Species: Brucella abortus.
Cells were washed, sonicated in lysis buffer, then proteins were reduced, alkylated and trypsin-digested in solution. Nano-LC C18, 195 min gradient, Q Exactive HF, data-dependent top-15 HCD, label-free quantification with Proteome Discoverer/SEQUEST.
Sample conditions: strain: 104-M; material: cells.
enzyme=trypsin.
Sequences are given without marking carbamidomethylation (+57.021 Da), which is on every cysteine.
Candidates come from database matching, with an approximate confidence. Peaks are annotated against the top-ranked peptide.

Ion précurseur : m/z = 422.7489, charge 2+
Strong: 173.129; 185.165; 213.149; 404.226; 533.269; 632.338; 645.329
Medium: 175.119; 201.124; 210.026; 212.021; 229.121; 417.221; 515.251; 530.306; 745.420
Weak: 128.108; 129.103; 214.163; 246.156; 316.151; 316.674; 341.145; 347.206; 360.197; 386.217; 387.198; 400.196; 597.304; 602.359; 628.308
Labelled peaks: 632.338 -> y6 | 185.165 -> a2 | 533.269 -> y5 | 404.226 -> y4 | 745.420 -> y7 | 175.119 -> y1 | 229.121 -> internal VE | 387.198 -> y4-17 | 246.156 -> y2 | 316.674 -> y6^2 | 347.206 -> y3 | 386.217 -> y4-18
Call: VLVEGTAR (prob. 99%)
Modifications: none
Elemental formula: C36H65N11O12
Monoisotopic mass: 843.4814 Da
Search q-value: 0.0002
Protein: Lon protease (lon, P0C113)
Precursor neutral mass: 843.483 Da
Residues whose order the peaks leave open: none
Probably co-isolated: TVDLGQGR/2 at m/z 423.23, with 201.124 -> b2 | 316.151 -> b3 | 417.221 -> y4 | 530.306 -> y5 | 645.329 -> y6